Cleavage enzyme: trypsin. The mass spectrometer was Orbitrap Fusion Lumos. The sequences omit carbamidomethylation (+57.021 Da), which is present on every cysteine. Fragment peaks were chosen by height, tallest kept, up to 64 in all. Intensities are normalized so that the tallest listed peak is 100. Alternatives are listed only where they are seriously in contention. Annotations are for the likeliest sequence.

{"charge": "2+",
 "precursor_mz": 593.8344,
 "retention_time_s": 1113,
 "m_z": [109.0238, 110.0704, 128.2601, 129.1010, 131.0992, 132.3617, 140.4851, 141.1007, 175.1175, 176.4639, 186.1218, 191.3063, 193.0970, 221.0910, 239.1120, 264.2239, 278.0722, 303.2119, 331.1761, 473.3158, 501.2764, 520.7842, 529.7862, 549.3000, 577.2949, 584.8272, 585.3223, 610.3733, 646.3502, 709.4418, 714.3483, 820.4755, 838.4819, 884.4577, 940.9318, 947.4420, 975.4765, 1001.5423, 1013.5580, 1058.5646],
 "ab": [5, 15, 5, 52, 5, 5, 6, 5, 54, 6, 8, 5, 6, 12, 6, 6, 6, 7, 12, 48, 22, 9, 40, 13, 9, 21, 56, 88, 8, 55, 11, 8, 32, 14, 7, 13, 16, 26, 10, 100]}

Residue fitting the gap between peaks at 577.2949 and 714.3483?
Measured gap 137.0534 versus residue mass 137.0589: a match to histidine (H).

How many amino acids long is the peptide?
Residue count: 10.

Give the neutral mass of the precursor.
The value is 1185.654 Da, the product of (m/z − 1.00728) and 2.

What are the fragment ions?
175.1175 [y(1)+ +R]; 303.2119 [y(2)+ +K]; 473.3158 [y(4)+ +GI]; 610.3733 [y(5)+ +H]; 709.4418 [y(6)+ +V]; 838.4819 [y(7)+ +E]; 1001.5423 [y(8)+ +Y]; 501.2764 [y(8)++]; 1058.5646 [y(9)+ +G]; 529.7862 [y(9)++]; 186.1218 [b(2)+ +KG]; 577.2949 [b(5)+ +YEV]; 714.3483 [b(6)+ +H]; 884.4577 [b(8)+ +GI]; 820.4755 [y(7)-H2O+]; 520.7842 [y(9)-H2O++]; 331.1761 [b(3)-H2O+]; 549.3000 [a(5)+]; 584.8272 [parent-H2O++]; 585.3223 [parent-NH3++]; 193.0970 [GY-CO internal]; 221.0910 [GY internal]; 110.0704 [imm(H)]

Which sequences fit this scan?
KGYEVHGIKR
Match probability: 99%
Other candidates: none

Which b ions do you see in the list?
b2, b5, b6 and b8.

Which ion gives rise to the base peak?
The signal at m/z 1058.5646 corresponds to y(9)+, namely the last 9 residues (GYEVHGIKR), charge 1+.